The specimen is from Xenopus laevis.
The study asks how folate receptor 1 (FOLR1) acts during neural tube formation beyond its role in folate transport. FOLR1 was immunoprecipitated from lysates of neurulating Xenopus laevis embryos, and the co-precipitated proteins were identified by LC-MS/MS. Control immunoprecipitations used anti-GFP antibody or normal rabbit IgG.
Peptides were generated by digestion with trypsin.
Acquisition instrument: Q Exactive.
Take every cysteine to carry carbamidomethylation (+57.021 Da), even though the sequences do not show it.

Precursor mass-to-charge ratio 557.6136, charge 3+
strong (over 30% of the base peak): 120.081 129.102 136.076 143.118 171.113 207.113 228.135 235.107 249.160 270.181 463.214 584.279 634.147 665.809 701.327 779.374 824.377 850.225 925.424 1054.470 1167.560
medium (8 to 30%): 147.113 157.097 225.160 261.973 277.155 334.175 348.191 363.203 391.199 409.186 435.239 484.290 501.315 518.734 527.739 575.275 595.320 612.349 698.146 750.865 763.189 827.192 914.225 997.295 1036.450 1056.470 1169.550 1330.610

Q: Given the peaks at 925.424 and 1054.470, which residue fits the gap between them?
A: The spacing comes out at 129.046. That corresponds to glutamate (E), residue mass 129.043.

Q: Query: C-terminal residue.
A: Lysine, K.

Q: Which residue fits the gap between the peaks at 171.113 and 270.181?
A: Observed 99.068, residue mass 99.068, matched to valine (V).

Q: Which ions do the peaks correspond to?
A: [(147.113, "y1 +K"), (435.239, "y3 +CK"), (824.377, "y6 +CTQ"), (925.424, "y7 +T"), (463.214, "y7++"), (1054.470, "y8 +E"), (527.739, "y8++"), (1167.560, "y9 +L"), (584.279, "y9++"), (1330.610, "y10 +Y"), (665.809, "y10++"), (701.327, "y11++ +A"), (750.865, "y12++ +V"), (779.374, "y13++ +G"), (171.113, "b2 +IG"), (270.181, "b3 +V"), (129.102, "y1-H2O"), (1036.450, "y8-H2O"), (518.734, "y8-H2O++"), (575.275, "y9-H2O++"), (143.118, "a2"), (157.097, "GV internal"), (207.113, "AY-CO internal"), (228.135, "GVA internal"), (235.107, "AY internal"), (249.160, "YL-CO internal"), (277.155, "YL internal"), (334.175, "VAY internal"), (348.191, "AYL internal"), (391.199, "GVAY internal"), (136.076, "Y immonium")]

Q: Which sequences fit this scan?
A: IGVAYLETCTQCKK
Estimated confidence: very strong

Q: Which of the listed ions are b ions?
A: b2 and b3.